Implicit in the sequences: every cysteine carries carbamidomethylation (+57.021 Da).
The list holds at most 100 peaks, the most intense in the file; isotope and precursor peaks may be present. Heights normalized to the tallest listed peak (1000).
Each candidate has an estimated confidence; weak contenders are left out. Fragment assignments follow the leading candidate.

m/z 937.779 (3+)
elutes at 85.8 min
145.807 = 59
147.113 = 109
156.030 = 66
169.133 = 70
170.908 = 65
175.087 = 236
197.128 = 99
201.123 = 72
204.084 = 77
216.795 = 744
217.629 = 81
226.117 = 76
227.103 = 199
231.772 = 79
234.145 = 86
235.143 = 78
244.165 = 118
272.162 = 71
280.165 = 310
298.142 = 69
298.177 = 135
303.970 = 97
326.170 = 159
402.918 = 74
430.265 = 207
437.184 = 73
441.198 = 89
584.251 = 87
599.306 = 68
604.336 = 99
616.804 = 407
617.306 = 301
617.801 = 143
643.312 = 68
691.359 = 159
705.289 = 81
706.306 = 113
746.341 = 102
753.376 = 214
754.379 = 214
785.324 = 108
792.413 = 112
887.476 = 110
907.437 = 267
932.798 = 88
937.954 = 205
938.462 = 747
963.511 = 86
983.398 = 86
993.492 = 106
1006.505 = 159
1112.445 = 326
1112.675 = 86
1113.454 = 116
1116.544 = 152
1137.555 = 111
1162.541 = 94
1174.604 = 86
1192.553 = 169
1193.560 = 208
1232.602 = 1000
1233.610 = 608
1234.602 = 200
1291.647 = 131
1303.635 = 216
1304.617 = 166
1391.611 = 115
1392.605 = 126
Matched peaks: 147.113: y1 +K, 234.145: y2 +S, 430.265: y4 +PV, 604.336: y6 +SS, 691.359: y7 +S, 792.413: y8 +T, 907.437: y9 +D, 1006.505: y10 +V, 1232.602: y12 +PE, 616.804: y12++, 1303.635: y13 +A, 1193.560: y22++, 983.398: b7, 1112.445: b8 +E, 643.312: y13-H2O++, 272.162: internal-TVA, 280.165: internal-PVT-H2O, 298.142: internal-APE, 298.177: internal-PVT, 326.170: internal-EPV, 441.198: internal-PEVD, 617.306: y12++ isotope, 1113.454: b8 isotope, 1233.610: y12 isotope
Top candidate: YDFWDQQEPVTVAPEVDTSSSPVSK
Estimated confidence: 90%
Modified residues: none
Chemical formula: C125H183N29O45
Theoretical neutral mass: 2810.2923 Da
Intensity explained: 46%
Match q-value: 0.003
Protein: Kinesin family member 13B (KIF13B, A0A3Q1NM85)
Residues: 1029-1053
Measured neutral mass: 2810.315 Da
Order taken from the database: Y1-F3, W4-Q7, P9-V12, P14-E15, P22-V23

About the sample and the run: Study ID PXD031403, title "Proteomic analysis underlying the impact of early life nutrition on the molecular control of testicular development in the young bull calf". The sample was sourced from Bos taurus. Experimental condition: material: testes parenchyma. Digest: trypsin. Run on Q Exactive, fragmented with HCD.